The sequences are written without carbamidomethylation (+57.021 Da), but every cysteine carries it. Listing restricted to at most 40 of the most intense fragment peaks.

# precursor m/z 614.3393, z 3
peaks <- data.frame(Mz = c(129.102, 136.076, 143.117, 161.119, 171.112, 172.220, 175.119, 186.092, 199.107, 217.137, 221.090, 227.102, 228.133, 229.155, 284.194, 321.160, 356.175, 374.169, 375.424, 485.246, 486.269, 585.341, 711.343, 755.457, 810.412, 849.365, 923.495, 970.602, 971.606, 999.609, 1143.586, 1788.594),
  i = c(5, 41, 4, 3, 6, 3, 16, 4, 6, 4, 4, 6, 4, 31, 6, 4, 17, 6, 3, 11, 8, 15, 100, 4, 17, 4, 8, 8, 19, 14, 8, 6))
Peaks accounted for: y1 +R at 175.119, y3 +FY at 485.246, y5 +PE at 711.343, y5(2+) at 356.175, y6 +V at 810.412, y7 +I at 923.495, y9 +GY at 1143.586, b2 +VA at 171.112, b5 +MLA at 486.269, b6 +V at 585.341, a2 at 143.117, int(PE-CO) at 199.107, int(GY) at 221.090, int(PE) at 227.102, int(LAV) at 284.194, int(PEF) at 374.169, Imm-Y at 136.076
Leading candidate: VAMLAVIGYIVPEFYR
Estimated confidence: secure, 99%
Precursor mass error: +0.2 ppm | Matched intensity: 71% | Bond coverage: 9 of 15 | Organism: Phaeodactylum tricornutum | Neutral mass: 1839.996 Da

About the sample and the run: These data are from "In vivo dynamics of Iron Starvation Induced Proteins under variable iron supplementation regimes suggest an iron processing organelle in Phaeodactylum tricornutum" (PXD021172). The sample comes from Phaeodactylum tricornutum. Sample conditions: material: cells. Peptides were generated by digestion with trypsin. Acquisition was done on Q Exactive Plus.